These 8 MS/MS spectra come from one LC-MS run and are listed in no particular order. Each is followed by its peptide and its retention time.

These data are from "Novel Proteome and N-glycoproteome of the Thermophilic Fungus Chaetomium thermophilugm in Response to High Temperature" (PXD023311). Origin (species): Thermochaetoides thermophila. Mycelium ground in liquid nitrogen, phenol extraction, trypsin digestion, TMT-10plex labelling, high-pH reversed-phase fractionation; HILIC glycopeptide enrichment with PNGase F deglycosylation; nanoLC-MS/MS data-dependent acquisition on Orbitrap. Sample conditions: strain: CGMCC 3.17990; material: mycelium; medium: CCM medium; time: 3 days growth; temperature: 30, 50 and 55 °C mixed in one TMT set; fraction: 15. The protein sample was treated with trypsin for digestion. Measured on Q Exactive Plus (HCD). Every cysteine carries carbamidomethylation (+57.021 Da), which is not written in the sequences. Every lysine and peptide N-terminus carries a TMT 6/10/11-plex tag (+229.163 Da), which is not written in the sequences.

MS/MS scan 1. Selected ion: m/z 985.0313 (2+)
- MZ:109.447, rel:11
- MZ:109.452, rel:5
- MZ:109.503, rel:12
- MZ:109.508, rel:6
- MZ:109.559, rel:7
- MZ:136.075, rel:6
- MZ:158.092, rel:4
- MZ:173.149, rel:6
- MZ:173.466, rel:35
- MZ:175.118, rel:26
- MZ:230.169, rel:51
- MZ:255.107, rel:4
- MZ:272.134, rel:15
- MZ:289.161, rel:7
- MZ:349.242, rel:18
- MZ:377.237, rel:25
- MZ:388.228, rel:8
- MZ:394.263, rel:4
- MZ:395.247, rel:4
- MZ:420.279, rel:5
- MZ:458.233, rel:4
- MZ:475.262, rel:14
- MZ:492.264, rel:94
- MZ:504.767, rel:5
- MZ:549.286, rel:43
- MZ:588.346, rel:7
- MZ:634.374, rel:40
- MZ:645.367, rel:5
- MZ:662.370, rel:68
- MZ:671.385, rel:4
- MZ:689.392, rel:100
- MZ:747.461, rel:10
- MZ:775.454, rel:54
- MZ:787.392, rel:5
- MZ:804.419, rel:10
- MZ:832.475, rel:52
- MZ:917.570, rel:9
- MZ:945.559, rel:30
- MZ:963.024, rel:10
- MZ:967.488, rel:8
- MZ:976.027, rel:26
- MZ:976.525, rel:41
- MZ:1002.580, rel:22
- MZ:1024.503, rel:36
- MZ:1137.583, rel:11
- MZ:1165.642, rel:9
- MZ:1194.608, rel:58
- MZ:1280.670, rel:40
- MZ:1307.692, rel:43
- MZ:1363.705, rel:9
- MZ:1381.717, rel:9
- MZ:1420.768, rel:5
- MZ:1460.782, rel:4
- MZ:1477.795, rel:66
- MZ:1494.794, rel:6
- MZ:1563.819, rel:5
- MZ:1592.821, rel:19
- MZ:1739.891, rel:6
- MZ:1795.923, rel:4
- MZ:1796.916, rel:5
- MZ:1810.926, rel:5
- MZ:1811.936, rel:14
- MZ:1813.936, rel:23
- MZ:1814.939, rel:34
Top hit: FDGILGLGYDTISVNR (99%)
Peak identities: 175.118 [y1], 289.161 [y2], 388.228 [y3], 475.262 [y4], 588.346 [y5], 689.392 [y6], 804.419 [y7], 967.488 [y8], 1024.503 [y9], 1137.583 [y10], 1194.608 [y11], 1307.692 [y12], 1420.768 [y13], 1477.795 [y14], 1592.821 [y15], 377.237 [b1], 492.264 [b2], 549.286 [b3], 662.370 [b4], 775.454 [b5], 832.475 [b6], 945.559 [b7], 1002.580 [b8], 1165.642 [b9], 1280.670 [b10], 1381.717 [b11], 1494.794 [b12], 158.092 [y1-NH3], 272.134 [y2-NH3], 458.233 [y4-NH3], 671.385 [y6-H2O], 787.392 [y7-NH3], 1460.782 [y14-NH3], 1363.705 [b11-H2O], 1563.819 [b13-H2O], 349.242 [a1], 634.374 [a4], 747.461 [a5], 917.570 [a7], 976.027 [p-H2O++], 976.525 [p-NH3++], 136.075 [imm. Y], 230.169 [whole tag]
RT (min): 33.6

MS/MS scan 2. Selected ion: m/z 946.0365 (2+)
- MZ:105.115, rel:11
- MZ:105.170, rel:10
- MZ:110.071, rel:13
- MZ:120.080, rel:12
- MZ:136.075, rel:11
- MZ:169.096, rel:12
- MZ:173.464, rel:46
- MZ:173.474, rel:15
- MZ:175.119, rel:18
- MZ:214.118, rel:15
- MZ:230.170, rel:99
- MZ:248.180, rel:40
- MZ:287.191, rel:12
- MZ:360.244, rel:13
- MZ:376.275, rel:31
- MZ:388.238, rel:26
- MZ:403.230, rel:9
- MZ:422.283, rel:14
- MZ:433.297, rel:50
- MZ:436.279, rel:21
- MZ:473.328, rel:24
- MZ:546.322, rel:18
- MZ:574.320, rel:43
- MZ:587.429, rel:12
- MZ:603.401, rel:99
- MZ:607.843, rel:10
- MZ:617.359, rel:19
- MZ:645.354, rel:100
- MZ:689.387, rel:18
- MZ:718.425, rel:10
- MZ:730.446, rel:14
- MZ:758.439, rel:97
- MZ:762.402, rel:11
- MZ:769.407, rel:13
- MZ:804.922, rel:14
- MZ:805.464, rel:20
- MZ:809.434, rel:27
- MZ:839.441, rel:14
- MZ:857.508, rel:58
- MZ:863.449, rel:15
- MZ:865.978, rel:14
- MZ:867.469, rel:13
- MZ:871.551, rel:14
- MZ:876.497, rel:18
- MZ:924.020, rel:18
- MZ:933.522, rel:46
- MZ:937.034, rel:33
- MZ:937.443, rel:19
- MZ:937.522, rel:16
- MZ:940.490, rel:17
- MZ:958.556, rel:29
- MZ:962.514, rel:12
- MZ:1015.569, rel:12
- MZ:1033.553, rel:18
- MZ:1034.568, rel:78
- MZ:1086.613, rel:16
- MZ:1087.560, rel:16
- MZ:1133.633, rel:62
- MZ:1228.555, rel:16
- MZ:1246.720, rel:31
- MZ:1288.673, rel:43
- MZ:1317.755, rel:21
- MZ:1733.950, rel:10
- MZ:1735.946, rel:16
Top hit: GTWAIVTGASDGLGK (99%)
Peak identities: 376.275 [y1], 433.297 [y2], 603.401 [y4], 718.425 [y5], 805.464 [y6], 876.497 [y7], 933.522 [y8], 1034.568 [y9], 1133.633 [y10], 1246.720 [y11], 1317.755 [y12], 287.191 [b1], 388.238 [b2], 574.320 [b3], 645.354 [b4], 758.439 [b5], 857.508 [b6], 958.556 [b7], 1015.569 [b8], 1086.613 [b9], 1288.673 [b11], 360.244 [a2], 546.322 [a3], 617.359 [a4], 730.446 [a5], 937.034 [p-H2O++], 937.522 [p-NH3++], 230.170 [whole tag]
Further peaks fit a co-eluting peptide: SATCLTVASSTGGNTLFTGSFDGK/3 at m/z 946.48, with 762.402 [b5], 839.441 [y6], 863.449 [b6], 940.490 [y7], 962.514 [b7], 1033.553 [b8], 1087.560 [y8]
RT (min): 28.2

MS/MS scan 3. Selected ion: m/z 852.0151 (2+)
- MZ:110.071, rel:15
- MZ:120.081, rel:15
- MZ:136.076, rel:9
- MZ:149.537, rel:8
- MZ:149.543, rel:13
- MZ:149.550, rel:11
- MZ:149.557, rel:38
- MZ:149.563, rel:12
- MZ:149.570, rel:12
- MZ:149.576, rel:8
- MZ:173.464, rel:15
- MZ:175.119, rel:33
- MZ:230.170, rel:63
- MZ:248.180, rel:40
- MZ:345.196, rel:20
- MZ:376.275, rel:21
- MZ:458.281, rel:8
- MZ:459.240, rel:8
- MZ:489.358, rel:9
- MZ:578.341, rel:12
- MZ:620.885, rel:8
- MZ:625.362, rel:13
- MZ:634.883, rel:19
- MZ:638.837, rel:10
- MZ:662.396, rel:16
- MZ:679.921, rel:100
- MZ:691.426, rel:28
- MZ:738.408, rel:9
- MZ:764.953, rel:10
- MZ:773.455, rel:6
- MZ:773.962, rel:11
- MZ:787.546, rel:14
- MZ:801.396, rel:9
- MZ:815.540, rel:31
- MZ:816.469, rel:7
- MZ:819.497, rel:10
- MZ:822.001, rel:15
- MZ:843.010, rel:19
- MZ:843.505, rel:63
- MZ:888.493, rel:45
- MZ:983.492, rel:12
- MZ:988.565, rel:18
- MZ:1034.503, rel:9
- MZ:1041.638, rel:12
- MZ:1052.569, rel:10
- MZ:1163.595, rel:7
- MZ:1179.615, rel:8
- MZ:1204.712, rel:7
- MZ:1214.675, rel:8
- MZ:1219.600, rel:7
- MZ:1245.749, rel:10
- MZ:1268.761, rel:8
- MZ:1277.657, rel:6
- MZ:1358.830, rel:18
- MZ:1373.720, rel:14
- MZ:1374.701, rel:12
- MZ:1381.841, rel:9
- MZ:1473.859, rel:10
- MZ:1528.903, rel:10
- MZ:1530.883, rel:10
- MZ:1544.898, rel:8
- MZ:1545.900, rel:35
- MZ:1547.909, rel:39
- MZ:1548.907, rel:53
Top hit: DLKPENLLFR (99%)
Peak identities: 175.119 [y1], 662.396 [y5], 888.493 [y7], 1245.749 [y8], 1358.830 [y9], 679.921 [y9++], 345.196 [b1], 458.281 [b2], 815.540 [b3], 1041.638 [b5], 578.341 [b6++], 1268.761 [b7], 634.883 [b7++], 1381.841 [b8], 691.426 [b8++], 1528.903 [b9], 764.953 [b9++], 787.546 [a3], 843.010 [p-H2O++], 843.505 [p-NH3++], 120.081 [imm. F], 230.170 [whole tag]
RT (min): 25.6

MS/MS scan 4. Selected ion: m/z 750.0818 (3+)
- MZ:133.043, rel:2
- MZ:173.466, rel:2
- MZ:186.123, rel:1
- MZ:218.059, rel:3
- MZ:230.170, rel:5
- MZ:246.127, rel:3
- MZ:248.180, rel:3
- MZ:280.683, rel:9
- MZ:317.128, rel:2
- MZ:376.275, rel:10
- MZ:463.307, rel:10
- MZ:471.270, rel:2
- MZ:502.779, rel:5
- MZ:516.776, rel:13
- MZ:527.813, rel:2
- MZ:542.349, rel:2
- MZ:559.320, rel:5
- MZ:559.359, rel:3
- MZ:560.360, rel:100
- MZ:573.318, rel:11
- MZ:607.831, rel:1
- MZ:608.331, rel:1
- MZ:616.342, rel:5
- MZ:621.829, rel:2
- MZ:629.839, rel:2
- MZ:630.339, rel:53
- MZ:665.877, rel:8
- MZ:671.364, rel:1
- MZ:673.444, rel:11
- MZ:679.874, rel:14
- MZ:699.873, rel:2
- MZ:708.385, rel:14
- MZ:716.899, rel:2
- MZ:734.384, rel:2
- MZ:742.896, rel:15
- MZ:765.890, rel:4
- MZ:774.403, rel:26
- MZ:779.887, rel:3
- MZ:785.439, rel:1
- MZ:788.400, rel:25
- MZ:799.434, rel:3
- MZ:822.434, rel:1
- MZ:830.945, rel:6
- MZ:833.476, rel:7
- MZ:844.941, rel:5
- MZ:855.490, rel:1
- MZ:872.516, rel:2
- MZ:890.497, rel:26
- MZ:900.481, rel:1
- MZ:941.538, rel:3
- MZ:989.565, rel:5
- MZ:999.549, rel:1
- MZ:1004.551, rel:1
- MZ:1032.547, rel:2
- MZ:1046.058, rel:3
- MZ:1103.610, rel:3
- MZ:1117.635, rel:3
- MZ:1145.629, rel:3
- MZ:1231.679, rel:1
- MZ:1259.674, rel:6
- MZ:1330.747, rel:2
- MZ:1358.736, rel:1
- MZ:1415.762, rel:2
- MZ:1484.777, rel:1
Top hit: RGTLGGTCLNVGCIPSK (99%)
Peak identities: 376.275 [y1], 463.307 [y2], 560.360 [y3], 280.683 [y3++], 673.444 [y4], 833.476 [y5], 890.497 [y6], 989.565 [y7], 1103.610 [y8], 872.516 [b7], 1032.547 [b8], 516.776 [b8++], 1145.629 [b9], 573.318 [b9++], 1259.674 [b10], 630.339 [b10++], 1358.736 [b11], 679.874 [b11++], 1415.762 [b12], 708.385 [b12++], 788.400 [b13++], 844.941 [b14++], 542.349 [y3-H2O], 855.490 [b7-NH3], 621.829 [b10-NH3++], 671.364 [b11-NH3++], 699.873 [b12-NH3++], 779.887 [b13-NH3++], 1004.551 [a8], 1117.635 [a9], 1231.679 [a10], 1330.747 [a11], 218.059 [internal GC], 317.128 [internal VGC], 133.043 [imm. C(cam)], 230.170 [whole tag]
RT (min): 19.7

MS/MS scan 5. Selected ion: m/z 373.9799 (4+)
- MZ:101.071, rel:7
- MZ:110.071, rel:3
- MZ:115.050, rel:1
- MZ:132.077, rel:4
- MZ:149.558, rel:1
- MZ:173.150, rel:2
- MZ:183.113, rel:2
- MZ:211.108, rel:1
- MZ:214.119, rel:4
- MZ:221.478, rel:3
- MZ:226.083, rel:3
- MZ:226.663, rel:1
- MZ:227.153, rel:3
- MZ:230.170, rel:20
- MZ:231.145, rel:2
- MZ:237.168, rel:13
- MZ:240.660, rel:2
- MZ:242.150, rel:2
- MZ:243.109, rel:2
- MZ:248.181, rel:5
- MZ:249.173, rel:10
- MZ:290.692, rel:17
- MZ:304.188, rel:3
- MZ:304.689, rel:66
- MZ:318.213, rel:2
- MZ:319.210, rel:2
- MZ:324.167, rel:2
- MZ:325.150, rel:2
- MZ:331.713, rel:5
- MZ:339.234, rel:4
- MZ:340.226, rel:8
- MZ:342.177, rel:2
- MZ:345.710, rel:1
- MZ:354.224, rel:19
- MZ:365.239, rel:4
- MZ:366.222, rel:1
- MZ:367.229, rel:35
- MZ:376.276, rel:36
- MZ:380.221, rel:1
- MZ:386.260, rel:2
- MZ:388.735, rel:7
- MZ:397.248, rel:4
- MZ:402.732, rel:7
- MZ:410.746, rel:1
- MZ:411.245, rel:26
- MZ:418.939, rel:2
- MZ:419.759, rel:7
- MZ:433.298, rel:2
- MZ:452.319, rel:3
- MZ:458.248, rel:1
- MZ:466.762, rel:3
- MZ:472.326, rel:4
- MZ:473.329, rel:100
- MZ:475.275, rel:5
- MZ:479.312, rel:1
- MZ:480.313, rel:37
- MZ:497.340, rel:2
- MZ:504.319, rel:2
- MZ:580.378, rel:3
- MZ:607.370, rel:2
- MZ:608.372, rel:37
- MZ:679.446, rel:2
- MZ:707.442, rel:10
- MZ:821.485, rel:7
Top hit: HIQVNQAPK (99%)
Peak identities: 376.276 [y1], 473.329 [y2], 237.168 [y2++], 367.229 [b1], 480.313 [b2], 240.660 [b2++], 608.372 [b3], 304.689 [b3++], 707.442 [b4], 354.224 [b4++], 821.485 [b5], 411.245 [b5++], 475.275 [b6++], 345.710 [b4-NH3++], 402.732 [b5-NH3++], 466.762 [b6-NH3++], 339.234 [a1], 452.319 [a2], 580.378 [a3], 679.446 [a4], 214.119 [internal VN], 242.150 [internal IQ], 243.109 [internal NQ], 342.177 [internal QVN], 101.071 [imm. Q], 110.071 [imm. H], 230.170 [whole tag]
RT (min): 11.1

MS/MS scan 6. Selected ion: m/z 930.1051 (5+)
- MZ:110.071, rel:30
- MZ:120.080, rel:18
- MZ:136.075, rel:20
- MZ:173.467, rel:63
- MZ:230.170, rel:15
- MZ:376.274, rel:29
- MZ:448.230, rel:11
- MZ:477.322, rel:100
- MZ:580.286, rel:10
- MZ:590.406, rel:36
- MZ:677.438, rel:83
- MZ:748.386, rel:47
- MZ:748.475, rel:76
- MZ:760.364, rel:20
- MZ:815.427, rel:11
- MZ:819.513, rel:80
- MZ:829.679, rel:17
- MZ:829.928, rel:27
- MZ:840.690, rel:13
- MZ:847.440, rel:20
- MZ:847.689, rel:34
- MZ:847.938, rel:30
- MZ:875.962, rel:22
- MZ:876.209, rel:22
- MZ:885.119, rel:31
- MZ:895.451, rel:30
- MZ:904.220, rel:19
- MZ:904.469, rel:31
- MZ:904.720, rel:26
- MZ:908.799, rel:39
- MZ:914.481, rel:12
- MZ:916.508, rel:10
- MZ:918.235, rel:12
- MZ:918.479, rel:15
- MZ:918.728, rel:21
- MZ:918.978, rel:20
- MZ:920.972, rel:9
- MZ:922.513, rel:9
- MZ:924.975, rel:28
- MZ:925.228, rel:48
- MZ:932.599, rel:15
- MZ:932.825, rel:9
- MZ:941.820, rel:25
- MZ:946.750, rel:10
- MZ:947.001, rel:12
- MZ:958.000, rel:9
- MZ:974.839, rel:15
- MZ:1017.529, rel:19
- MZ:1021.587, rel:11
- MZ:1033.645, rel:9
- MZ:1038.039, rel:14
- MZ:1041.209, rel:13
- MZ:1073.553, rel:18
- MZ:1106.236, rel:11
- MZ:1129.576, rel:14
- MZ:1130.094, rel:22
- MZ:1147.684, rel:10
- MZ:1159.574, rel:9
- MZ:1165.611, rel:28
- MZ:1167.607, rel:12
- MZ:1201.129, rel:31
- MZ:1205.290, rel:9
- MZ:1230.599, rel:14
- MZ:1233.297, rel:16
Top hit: MTGTQFYTAPNKFEALAAHDAVVQAHGALNTLAASLTK (99%)
Peak identities: 376.274 [y1], 477.322 [y2], 590.406 [y3], 677.438 [y4], 748.475 [y5], 819.513 [y6], 932.599 [y7], 1033.645 [y8], 1147.684 [y9], 748.386 [b5], 895.451 [b6], 1230.599 [b9], 1038.039 [b14++], 1073.553 [b15++], 1130.094 [b16++], 1165.611 [b17++], 1201.129 [b18++], 885.119 [b20+++], 908.799 [b21+++], 941.820 [b22+++], 974.839 [b23+++], 1017.529 [b24+++], 1041.209 [b25+++], 1129.576 [b28+++], 1205.290 [b30+++], 916.508 [internal PNKFEA], 110.071 [imm. H], 120.080 [imm. F], 136.075 [imm. Y], 230.170 [whole tag]
RT (min): 33.9

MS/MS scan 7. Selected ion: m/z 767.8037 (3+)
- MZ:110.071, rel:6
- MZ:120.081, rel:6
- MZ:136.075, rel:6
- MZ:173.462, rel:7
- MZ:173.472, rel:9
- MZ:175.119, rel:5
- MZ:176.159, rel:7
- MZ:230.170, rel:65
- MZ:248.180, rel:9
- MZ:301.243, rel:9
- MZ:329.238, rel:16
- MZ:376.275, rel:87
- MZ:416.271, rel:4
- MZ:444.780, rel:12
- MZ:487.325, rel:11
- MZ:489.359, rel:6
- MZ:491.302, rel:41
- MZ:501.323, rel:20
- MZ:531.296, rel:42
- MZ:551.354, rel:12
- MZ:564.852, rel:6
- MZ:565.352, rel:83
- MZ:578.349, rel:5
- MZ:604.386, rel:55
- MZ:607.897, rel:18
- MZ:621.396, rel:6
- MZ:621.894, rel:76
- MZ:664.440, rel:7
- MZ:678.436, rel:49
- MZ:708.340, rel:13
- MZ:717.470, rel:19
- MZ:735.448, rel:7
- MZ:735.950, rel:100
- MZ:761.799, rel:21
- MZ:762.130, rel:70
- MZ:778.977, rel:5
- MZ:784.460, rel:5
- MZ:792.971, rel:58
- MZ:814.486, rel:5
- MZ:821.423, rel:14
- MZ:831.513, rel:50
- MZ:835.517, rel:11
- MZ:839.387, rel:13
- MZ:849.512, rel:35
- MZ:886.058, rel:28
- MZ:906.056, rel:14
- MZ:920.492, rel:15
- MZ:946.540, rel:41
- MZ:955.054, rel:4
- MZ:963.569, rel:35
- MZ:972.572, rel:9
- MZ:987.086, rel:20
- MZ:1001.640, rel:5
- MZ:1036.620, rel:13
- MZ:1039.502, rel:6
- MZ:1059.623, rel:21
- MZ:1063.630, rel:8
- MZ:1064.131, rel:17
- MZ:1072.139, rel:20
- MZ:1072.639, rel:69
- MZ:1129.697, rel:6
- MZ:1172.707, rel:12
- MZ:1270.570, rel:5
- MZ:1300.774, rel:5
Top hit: VSDKIQLIDNLLDK (99%)
Peak identities: 376.275 [y1], 491.302 [y2], 604.386 [y3], 717.470 [y4], 831.513 [y5], 946.540 [y6], 1059.623 [y7], 1172.707 [y8], 1300.774 [y9], 886.058 [y11++], 987.086 [y13++], 329.238 [b1], 416.271 [b2], 531.296 [b3], 444.780 [b4++], 1001.640 [b5], 501.323 [b5++], 1129.697 [b6], 565.352 [b6++], 621.894 [b7++], 678.436 [b8++], 735.950 [b9++], 792.971 [b10++], 849.512 [b11++], 906.056 [b12++], 963.569 [b13++], 814.486 [y5-NH3], 578.349 [y8-NH3++], 784.460 [b10-NH3++], 955.054 [b13-NH3++], 301.243 [a1], 761.799 [p-H2O+++], 762.130 [p-NH3+++], 230.170 [whole tag]
RT (min): 33.4

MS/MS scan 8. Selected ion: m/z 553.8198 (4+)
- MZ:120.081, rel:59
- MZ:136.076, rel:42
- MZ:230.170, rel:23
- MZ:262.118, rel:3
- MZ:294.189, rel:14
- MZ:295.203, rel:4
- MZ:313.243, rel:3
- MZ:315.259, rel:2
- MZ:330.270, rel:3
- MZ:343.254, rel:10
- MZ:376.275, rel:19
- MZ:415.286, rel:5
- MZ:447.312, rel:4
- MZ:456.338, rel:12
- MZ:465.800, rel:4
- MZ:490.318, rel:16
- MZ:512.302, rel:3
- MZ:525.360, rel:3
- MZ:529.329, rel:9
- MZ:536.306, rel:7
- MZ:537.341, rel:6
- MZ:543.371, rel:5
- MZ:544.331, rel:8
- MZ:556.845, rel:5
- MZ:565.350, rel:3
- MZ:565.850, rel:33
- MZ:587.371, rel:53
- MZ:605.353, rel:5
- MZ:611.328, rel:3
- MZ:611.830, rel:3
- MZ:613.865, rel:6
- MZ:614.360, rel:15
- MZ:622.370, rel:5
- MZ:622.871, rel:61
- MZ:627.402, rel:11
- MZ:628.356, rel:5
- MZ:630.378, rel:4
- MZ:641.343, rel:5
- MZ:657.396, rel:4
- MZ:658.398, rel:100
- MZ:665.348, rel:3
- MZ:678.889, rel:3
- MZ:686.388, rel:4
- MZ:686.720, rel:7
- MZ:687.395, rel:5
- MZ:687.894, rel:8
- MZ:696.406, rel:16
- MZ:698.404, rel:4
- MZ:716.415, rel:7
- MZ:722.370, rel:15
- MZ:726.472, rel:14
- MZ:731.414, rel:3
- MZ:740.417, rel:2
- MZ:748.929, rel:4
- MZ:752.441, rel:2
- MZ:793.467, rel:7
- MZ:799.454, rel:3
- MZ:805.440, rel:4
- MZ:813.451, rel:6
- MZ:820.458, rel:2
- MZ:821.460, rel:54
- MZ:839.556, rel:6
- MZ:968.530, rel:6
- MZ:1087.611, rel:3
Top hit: LISDYFNGKEPNK (99%)
Peak identities: 376.275 [y1], 490.318 [y2], 587.371 [y3], 294.189 [y3++], 716.415 [y4], 537.341 [y5++], 565.850 [y6++], 622.871 [y7++], 696.406 [y8++], 343.254 [b1], 456.338 [b2], 543.371 [b3], 658.398 [b4], 821.460 [b5], 968.530 [b6], 748.929 [b9++], 813.451 [b10++], 698.404 [y4-H2O], 556.845 [y6-H2O++], 613.865 [y7-H2O++], 614.360 [y7-NH3++], 687.395 [y8-H2O++], 687.894 [y8-NH3++], 525.360 [b3-H2O], 740.417 [b9-NH3++], 315.259 [a1], 793.467 [a5], 262.118 [internal FN], 415.286 [internal GK], 529.329 [internal NGK], 544.331 [internal GKE], 120.081 [imm. F], 136.076 [imm. Y], 230.170 [whole tag]
RT (min): 25.1